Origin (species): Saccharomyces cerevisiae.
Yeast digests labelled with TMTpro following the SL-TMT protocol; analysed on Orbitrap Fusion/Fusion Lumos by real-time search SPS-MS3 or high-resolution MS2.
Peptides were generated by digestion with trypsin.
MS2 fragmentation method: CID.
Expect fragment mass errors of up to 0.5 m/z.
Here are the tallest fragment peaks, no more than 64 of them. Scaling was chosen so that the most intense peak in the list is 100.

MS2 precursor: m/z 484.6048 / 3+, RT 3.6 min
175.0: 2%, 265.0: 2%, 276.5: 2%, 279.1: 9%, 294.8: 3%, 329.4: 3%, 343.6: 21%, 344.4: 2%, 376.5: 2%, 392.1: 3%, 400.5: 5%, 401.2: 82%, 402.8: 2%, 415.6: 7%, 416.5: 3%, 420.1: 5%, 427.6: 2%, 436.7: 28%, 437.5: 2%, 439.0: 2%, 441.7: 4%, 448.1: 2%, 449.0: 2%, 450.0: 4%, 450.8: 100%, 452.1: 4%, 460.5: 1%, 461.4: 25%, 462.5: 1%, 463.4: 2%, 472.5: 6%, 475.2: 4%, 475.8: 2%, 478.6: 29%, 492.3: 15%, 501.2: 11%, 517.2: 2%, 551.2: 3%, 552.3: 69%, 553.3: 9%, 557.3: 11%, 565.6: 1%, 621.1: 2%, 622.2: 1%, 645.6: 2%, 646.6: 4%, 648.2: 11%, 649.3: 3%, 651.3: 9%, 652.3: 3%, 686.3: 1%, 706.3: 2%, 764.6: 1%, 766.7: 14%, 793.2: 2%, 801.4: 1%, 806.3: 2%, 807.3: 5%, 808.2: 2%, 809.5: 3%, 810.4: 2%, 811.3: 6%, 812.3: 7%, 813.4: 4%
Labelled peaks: {"b5++": 450.8, "b4++": 401.2, "y2": 552.3, "prec-H2O+++": 478.6, "b3++": 343.6, "b6-H2O++": 492.3, "b2": 557.3, "b6++": 501.2, "b2++": 279.1, "y3": 651.3, "y2 isotope": 553.3, "b1": 420.1, "y3 isotope": 652.3}
Candidate: [iTRAQ8plex]-DHEDVTK[iTRAQ8plex]
Estimated confidence: 99%
Runners-up: nothing close
PTMs: an iTRAQ 8-plex tag on the N-terminus and an iTRAQ 8-plex tag on K7 | Calculated monoisotopic mass: 1450.7877 Da | Precursor error: +3.3 ppm | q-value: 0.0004 | Source protein: Leucine--tRNA ligase, cytoplasmic (CDC60, P26637) | Protein positions: 147-153 | Protein's organism: Saccharomyces cerevisiae | Observed mass: 1450.793 Da | Residues whose order the peaks leave open: none